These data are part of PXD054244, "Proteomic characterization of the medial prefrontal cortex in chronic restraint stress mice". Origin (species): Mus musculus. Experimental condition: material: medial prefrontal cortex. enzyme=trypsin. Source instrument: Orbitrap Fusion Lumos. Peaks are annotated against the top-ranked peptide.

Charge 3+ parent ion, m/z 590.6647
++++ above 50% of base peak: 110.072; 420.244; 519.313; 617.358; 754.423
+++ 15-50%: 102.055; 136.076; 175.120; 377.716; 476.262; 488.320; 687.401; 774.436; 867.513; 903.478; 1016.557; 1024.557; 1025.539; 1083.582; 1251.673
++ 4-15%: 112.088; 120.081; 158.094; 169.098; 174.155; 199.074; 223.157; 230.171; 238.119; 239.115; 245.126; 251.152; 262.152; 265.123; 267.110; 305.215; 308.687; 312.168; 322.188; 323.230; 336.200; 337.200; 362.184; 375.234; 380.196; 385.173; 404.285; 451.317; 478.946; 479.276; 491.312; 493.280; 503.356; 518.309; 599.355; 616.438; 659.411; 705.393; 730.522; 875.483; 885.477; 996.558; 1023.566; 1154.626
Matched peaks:
102.055 imm E
110.072 imm H
112.088 imm R-NH3
158.094 y1-NH3+
169.098 int(PA)
175.120 y1+
223.157 int(LH-CO)
239.115 int(HE-CO)
245.126 y2-NH3+
251.152 int(LH)
262.152 y2+
267.110 int(HE)
305.215 cleaved tag
362.184 int(ELH-H2O)
375.234 y3+
377.716 y6++
380.196 int(ELH)
385.173 int(PASE)
420.244 b1+
488.320 y4+
491.312 a2+
493.280 int(LHEL)
519.313 b2+
599.355 y5-H2O+
617.358 y5+
659.411 a4+
687.401 b4+
754.423 y6+
774.436 b5+
867.513 y7+
875.483 a6+
885.477 b6-H2O+
903.478 b6+
996.558 y8+
1016.557 b7+
1083.582 y9+
1154.626 y10+
1251.673 y11+
Leading candidate: (tmtpro)-DVPASELHELLSR
Estimated confidence: near certain
Modified residues: a TMTpro tag on the N-terminus
Calculated monoisotopic mass: 1768.9644 Da
Error: +4.4 ppm
Matched intensity: 78%
Protein match: Serine/threonine-protein phosphatase 2A 56 kDa regulatory subunit beta isoform (Ppp2r5b, Q6PD28)
Residues: 67-79
Taxon: Mus musculus
Order not shown by the fragments: none